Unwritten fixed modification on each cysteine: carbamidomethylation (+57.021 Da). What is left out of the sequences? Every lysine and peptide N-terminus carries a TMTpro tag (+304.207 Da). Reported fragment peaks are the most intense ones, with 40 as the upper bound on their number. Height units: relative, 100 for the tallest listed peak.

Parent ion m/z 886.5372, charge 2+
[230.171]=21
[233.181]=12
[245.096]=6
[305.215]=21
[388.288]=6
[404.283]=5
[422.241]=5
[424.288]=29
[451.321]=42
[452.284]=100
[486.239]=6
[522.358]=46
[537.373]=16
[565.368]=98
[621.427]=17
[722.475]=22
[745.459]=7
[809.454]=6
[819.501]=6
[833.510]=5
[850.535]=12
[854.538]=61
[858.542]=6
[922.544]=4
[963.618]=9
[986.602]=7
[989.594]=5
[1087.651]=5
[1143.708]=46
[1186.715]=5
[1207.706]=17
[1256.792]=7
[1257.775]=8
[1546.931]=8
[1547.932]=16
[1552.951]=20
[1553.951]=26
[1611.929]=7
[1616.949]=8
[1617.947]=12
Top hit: FLPM(ox)LQTVAK
Match probability: 98%
Mods: oxidation on M4
Molecular formula: C70[13C]14H140N14[15N]4O20S
Precursor error: +2.0 ppm
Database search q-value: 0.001
Protein: Myosin light polypeptide 6 (MYL6, P60660)
Position in protein: 70-79
Protein's organism: Homo sapiens
Neutral mass: 1771.060 Da
Termini: one end was not made by the enzyme
Order not fixed by the main ion series: P3-M4
Ion assignments: y1 (451.321); y2 (522.358); y3 (621.427); y4 (722.475); y5 (850.535); y6 (963.618); y8 (1207.706); b1 (452.284); b2 (565.368); b4 (809.454); b5 (922.544); y5-NH3 (833.510); y8-CH4SO (1143.708); y9-CH4SO (1256.792); b4-CH4SO (745.459); b5-CH4SO (858.542); b6-CH4SO (986.602); b7-CH4SO (1087.651); b8-CH4SO (1186.715); a1 (424.288); a2 (537.373); parent-CH4SO 2+ (854.538); PM(ox) internal (245.096); PM(ox)LQ internal (486.239); intact tag (305.215)

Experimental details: The sample derives from Homo sapiens. Sample conditions: material: cells; health: childhood B cell precursor acute lymphoblastic leukemia; extract: soluble protein after heat treatment; fraction: 56. Protease used: trypsin. Instrument = Q Exactive HF; fragmentation = HCD.